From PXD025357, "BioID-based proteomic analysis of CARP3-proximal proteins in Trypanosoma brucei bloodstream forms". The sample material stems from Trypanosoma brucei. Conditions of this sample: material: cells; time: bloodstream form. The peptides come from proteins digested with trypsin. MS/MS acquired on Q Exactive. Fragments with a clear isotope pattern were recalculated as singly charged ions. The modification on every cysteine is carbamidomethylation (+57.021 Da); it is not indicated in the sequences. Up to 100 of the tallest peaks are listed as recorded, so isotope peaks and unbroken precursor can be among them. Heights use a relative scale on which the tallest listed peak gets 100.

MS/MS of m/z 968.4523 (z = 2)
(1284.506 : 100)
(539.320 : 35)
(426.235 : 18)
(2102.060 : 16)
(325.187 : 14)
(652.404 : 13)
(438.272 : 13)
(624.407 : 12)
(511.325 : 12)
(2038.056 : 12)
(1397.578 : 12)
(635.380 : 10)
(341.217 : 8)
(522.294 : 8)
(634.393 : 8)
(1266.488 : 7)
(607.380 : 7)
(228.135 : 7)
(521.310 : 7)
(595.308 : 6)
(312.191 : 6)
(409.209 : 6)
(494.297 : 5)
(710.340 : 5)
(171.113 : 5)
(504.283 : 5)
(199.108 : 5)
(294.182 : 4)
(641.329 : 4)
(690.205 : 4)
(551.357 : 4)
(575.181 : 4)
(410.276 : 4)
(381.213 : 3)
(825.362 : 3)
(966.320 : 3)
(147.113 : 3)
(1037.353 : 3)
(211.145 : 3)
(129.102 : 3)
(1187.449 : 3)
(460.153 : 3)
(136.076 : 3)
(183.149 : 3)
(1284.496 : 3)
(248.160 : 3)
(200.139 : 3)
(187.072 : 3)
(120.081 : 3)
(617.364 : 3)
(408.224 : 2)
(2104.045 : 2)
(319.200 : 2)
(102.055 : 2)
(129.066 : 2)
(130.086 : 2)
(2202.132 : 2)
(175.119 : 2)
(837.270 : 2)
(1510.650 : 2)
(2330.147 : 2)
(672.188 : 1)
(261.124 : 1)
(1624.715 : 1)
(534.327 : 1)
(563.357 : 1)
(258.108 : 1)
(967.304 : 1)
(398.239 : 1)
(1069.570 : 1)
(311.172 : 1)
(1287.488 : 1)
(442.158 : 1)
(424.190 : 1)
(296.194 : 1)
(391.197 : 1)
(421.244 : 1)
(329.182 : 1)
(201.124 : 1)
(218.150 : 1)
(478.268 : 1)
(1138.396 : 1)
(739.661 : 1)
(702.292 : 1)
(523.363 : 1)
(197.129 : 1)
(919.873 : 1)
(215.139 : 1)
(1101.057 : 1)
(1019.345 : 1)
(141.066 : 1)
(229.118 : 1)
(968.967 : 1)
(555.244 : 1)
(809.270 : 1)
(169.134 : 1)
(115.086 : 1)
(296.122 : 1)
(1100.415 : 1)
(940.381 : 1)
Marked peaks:
y1 147.113
y2 248.160
y3 319.200
y5 595.308
y6 710.340
y7 825.362
y8 940.381
y9 1100.415
y10 1187.449
y11 1284.506
y12 1397.578
y14 1624.715
b2 199.108
b3 312.191
b4 426.235
b5 539.320
b6 652.404
y1-H2O 129.102
y1-NH3 130.086
y11-H2O 1266.488
b3-H2O 294.182
b4-H2O 408.224
b4-NH3 409.209
b5-H2O 521.310
b5-NH3 522.294
b6-H2O 634.393
b6-NH3 635.380
a2 171.113
a4 398.239
a5 511.325
a6 624.407
int PL-CO 183.149
int LN-CO 200.139
int PL 211.145
int LN 228.135
int PLN 325.187
int LNL 341.217
int PLNL 438.272
int PSCD 460.153
int PLNLI 551.357
int PSCDD 575.181
int PSCDDD 690.205
imm. E 102.055
imm. F 120.081
Best candidate: TPLNLIPSCDDDFEATK
Chance of being right: 0.99
PTMs: only the fixed ones
Chemical formula: C83H130N20O31S
Error: -1.6 ppm
Cleavages seen: 14 of 16
Precursor neutral mass: 1934.890 Da
Order taken from the database: T1-P2, F13-E14